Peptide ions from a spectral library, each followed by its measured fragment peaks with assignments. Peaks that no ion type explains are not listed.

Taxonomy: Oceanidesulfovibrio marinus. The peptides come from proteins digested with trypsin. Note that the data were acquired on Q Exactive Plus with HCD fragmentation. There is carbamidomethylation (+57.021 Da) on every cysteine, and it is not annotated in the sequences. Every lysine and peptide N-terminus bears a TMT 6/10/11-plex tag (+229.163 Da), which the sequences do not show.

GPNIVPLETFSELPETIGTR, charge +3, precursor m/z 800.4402
120.081/25% = imm. F
175.119/5% = y1+
183.149/12% = internal-PL-CO
199.071/2% = internal-SE-H2O
211.144/17% = internal-PL
217.081/4% = internal-SE
221.128/4% = internal-TF-CO
227.102/4% = internal-PE
230.170/2% = whole tag
249.123/3% = internal-TF
318.144/4% = internal-TFS-H2O
333.187/9% = y3+
336.154/2% = internal-TFS
340.186/25% = internal-PLE
387.211/6% = y7++
441.233/12% = internal-PLET
446.272/2% = y4+
498.287/10% = b3+
547.319/7% = y5+
583.376/7% = a4+
611.370/36% = b4+
682.443/7% = a5+
710.439/100% = b5+
755.403/2% = y7-H2O+
756.388/2% = y7-NH3+
773.414/69% = y7+
886.498/15% = y8+
920.576/6% = b7+
1015.540/9% = y9+
1049.619/9% = b8+
1102.573/20% = y10+
1132.656/7% = b9-H2O+
1150.664/4% = b9+
1249.641/6% = y11+
1350.690/4% = y12+
Estimated probability: 99%

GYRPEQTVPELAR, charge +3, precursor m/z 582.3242
112.087/9% = imm. R-NH3
136.076/17% = imm. Y
158.092/17% = y1-NH3+
175.119/100% = y1+
229.129/10% = y2-NH3+
230.170/39% = whole tag
293.170/12% = y5++
303.681/13% = b3++
340.186/6% = internal-PEL
359.239/30% = y3+
416.729/18% = b5++
531.283/15% = b7++
576.322/7% = prec-H2O+++
576.654/12% = prec-NH3+++
585.334/45% = y5+
589.327/16% = b3-NH3+
684.401/6% = y6+
693.863/60% = b10++
750.407/22% = b11++
785.455/8% = y7+
785.921/17% = b12++
913.510/10% = y8+
1139.610/7% = y10+
Estimated probability: 99%

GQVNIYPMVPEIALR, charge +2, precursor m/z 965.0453
136.076/13% = imm. Y
175.119/85% = y1+
199.107/18% = internal-PE-CO
227.102/49% = internal-PE
230.170/94% = whole tag
287.191/28% = b1+
288.203/33% = y2+
340.186/37% = internal-PEI
387.254/29% = a2+
411.223/25% = internal-PEIA
415.250/99% = b2+
472.324/40% = y4+
486.324/30% = a3+
514.319/64% = b3+
628.361/63% = b4+
681.394/13% = y6-NH3+
698.419/44% = y6+
713.449/26% = a5+
741.447/88% = b5+
904.508/100% = b6+
956.532/55% = prec-NH3++
1025.581/96% = y9+
1132.594/16% = b8+
1188.644/59% = y10+
1231.672/37% = b9+
1301.731/15% = y11+
1415.772/33% = y12+
1514.843/14% = y13+
Estimated probability: 99%

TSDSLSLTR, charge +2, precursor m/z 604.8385
112.087/9% = imm. R-NH3
158.092/19% = y1-NH3+
175.119/100% = y1+
230.170/93% = whole tag
259.139/37% = y2-NH3+
276.166/8% = y2+
303.222/10% = a1+
331.218/19% = b1+
372.222/11% = y3-NH3+
533.276/72% = b3+
595.831/43% = prec-H2O++
620.309/18% = b4+
676.398/70% = y6+
733.391/19% = b5+
802.415/19% = b6-H2O+
820.423/35% = b6+
878.458/18% = y8+
915.495/7% = b7-H2O+
933.508/18% = b7+
Estimated probability: 99%